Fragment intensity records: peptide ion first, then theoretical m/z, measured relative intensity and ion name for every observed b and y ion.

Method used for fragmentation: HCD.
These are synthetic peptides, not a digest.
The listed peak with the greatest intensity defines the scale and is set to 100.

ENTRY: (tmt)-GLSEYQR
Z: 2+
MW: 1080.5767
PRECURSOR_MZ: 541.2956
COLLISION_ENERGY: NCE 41
175.119 = 100 <y1+>
287.192 = 16 <b1+>
303.178 = 7 <y2+>
400.276 = 17 <b2+>
466.241 = 28 <y3+>
487.308 = 32 <b3+>
595.283 = 5 <y4+>
616.350 = 99 <b4+>
682.315 = 11 <y5+>
779.414 = 23 <b5+>
795.400 = 6 <y6+>
$$$$

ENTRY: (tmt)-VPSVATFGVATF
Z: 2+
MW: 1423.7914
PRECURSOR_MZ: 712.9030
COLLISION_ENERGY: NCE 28
166.086 = 16 <y1+>
267.134 = 64 <y2+>
329.239 = 27 <b1+>
338.171 = 14 <y3+>
612.392 = 16 <b4+>
683.429 = 41 <b5+>
784.477 = 61 <b6+>
931.545 = 32 <b7+>
988.567 = 100 <b8+>
1087.635 = 68 <b9+>
1158.672 = 43 <b10+>
$$$$

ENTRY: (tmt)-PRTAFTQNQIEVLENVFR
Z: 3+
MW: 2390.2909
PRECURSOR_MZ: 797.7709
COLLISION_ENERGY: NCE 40
175.119 = 47 <y1+>
242.166 = 2 <b2++>
292.690 = 3 <b3++>
322.187 = 14 <y2+>
328.208 = 6 <b4++>
401.742 = 8 <b5++>
421.256 = 9 <y3+>
452.266 = 14 <b6++>
483.324 = 4 <b2+>
516.295 = 43 <b7++>
535.299 = 41 <y4+>
559.814 = 7 <y9++>
573.317 = 71 <b8++>
623.843 = 23 <y10++>
637.346 = 62 <b9++>
655.409 = 7 <b4+>
664.341 = 32 <y5+>
693.888 = 12 <b10++>
758.409 = 25 <b11++>
777.425 = 55 <y6+>
802.477 = 12 <b5+>
807.944 = 5 <b12++>
876.494 = 61 <y7+>
903.525 = 18 <b6+>
929.007 = 2 <b14++>
1005.536 = 100 <y8+>
1031.583 = 19 <b7+>
1109.097 = 4 <b17++>
1118.620 = 62 <y9+>
1145.626 = 28 <b8+>
1246.679 = 21 <y10+>
1273.685 = 10 <b9+>
1360.722 = 11 <y11+>
1488.781 = 2 <y12+>
$$$$

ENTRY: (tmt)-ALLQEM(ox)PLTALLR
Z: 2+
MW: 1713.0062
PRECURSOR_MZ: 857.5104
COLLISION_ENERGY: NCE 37
175.119 = 65 <y1+>
288.203 = 8 <y2+>
301.207 = 90 <b1+>
401.287 = 6 <y3+>
414.291 = 100 <b2+>
472.324 = 14 <y4+>
527.375 = 67 <b3+>
573.372 = 8 <y5+>
655.434 = 51 <b4+>
686.456 = 2 <y6+>
783.509 = 51 <y7+>
784.477 = 72 <b5+>
930.544 = 6 <y8+>
931.512 = 27 <b6+>
1059.587 = 4 <y9+>
1141.649 = 2 <b8+>
1187.645 = 5 <y10+>
1242.697 = 2 <b9+>
1300.729 = 5 <y11+>
1313.734 = 2 <b10+>
1413.813 = 2 <y12+>
1426.818 = 2 <b11+>
1539.902 = 2 <b12+>
$$$$

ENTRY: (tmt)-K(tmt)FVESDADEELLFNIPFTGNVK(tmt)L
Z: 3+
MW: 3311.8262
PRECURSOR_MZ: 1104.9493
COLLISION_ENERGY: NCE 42
294.218 = 3 <b1++>
367.752 = 5 <b2++>
417.286 = 8 <b3++>
481.807 = 16 <b4++>
489.360 = 24 <y2+>
525.323 = 6 <b5++>
582.837 = 56 <b6++>
587.428 = 16 <b1+>
588.428 = 11 <y3+>
618.355 = 11 <b7++>
675.869 = 100 <b8++>
702.471 = 5 <y4+>
734.497 = 8 <b2+>
740.390 = 65 <b9++>
759.493 = 12 <y5+>
804.911 = 97 <b10++>
833.565 = 5 <b3+>
860.540 = 12 <y6+>
861.454 = 16 <b11++>
917.996 = 1 <b12++>
962.608 = 8 <b4+>
1007.609 = 4 <y7+>
1049.640 = 1 <b5+>
1104.661 = 26 <y8+>
1164.667 = 10 <b6+>
1217.745 = 1 <y9+>
1235.704 = 2 <b7+>
1350.731 = 7 <b8+>
1479.773 = 3 <b9+>
1608.816 = 2 <b10+>
$$$$

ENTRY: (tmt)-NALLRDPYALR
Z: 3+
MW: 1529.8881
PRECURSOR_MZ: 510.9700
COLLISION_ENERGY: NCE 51
175.119 = 100 <y1+>
288.203 = 8 <y2+>
344.213 = 63 <b1+>
359.240 = 10 <y3+>
399.263 = 6 <b5++>
415.250 = 100 <b2+>
456.777 = 16 <b6++>
522.303 = 9 <y4+>
528.334 = 45 <b3+>
619.356 = 48 <y5+>
641.418 = 9 <b4+>
$$$$